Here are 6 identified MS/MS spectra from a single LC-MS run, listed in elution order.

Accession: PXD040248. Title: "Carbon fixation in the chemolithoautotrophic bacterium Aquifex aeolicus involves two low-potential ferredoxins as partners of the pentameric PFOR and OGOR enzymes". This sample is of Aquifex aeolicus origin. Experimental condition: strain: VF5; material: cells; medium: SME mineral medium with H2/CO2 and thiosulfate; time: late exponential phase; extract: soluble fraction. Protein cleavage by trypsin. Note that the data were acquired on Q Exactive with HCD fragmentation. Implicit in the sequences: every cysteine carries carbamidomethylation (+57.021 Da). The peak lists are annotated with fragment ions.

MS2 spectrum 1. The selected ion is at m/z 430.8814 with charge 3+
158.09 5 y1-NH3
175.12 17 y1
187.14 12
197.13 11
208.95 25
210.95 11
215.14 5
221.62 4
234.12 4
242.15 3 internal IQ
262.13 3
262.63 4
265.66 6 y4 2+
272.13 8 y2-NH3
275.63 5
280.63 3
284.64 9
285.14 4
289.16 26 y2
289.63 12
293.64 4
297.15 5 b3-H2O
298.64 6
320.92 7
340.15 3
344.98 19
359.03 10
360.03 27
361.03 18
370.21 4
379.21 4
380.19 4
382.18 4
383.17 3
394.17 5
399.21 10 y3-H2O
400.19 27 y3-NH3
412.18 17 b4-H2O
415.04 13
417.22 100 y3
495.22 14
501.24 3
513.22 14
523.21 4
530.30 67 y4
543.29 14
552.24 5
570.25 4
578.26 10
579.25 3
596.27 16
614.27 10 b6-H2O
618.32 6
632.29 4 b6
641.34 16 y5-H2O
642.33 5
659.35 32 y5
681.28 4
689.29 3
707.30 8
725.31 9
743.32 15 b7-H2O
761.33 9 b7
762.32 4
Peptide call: EGKDTTEIQNR - 99%

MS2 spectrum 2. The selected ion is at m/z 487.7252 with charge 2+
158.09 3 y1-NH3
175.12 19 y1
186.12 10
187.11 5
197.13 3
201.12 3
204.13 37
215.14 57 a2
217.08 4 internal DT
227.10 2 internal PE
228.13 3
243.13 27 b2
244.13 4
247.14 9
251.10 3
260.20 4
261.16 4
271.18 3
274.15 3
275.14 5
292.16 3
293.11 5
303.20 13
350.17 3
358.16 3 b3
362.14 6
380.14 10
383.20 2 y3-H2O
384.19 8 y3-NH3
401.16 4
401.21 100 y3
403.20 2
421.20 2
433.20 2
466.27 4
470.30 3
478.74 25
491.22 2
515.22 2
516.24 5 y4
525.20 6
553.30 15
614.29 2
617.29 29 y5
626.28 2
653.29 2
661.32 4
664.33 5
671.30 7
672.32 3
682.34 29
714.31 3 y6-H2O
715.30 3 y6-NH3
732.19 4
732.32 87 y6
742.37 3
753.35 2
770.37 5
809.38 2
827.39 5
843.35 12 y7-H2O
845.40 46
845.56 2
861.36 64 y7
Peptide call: IEDTDPER - 99%
Likely interfering peptide: KYESYVGK (2+), giving 204.13: y2, 292.16: b2, 303.20: y3, 421.20: b3, 466.27: y4, 553.30: y5, 671.30: b5, 682.34: y6, 770.37: b6, 827.39: b7, 845.40: y7

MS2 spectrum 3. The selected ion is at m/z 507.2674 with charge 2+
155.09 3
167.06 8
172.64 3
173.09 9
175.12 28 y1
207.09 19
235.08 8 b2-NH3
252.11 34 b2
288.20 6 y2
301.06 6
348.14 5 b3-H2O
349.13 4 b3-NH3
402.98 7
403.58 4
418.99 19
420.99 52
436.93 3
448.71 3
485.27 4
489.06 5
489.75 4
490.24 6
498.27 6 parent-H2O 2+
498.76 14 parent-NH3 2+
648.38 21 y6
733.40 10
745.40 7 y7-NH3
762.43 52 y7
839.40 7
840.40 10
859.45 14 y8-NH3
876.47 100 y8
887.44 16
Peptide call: HNNGGFVLR - 99%

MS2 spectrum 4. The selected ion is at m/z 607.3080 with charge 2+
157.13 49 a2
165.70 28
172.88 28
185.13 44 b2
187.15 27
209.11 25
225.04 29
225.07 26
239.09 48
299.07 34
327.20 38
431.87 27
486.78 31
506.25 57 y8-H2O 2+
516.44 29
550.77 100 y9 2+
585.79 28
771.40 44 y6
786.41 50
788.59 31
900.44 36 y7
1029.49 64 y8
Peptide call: LAEEKFEGYK - 90%

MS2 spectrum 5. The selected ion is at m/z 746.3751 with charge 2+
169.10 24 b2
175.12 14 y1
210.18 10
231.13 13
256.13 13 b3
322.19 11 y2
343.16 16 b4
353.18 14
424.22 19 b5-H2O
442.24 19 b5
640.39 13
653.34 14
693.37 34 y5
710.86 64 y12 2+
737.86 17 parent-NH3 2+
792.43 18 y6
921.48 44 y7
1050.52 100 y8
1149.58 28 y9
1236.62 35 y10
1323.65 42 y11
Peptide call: APSSVEEVNEKFR - 99%

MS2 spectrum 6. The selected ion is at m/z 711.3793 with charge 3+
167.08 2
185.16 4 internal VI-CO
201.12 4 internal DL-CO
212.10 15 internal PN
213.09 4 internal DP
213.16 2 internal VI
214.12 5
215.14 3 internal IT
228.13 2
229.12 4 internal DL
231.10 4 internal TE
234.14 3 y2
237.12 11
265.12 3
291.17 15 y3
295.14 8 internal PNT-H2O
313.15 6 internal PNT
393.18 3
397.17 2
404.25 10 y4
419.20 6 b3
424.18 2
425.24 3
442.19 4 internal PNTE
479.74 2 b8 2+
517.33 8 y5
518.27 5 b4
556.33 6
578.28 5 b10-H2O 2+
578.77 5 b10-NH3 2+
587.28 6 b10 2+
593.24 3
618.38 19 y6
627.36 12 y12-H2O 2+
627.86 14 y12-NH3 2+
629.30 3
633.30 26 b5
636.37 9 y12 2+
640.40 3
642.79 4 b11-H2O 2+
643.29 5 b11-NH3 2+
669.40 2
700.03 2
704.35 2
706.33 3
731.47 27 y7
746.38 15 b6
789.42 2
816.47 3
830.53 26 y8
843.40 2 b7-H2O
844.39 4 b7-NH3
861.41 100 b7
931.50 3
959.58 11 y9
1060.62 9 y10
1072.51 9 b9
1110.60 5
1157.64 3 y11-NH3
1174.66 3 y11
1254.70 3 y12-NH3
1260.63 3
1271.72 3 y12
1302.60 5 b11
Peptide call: RFDVDLDPNTEVITLIGSK - 99%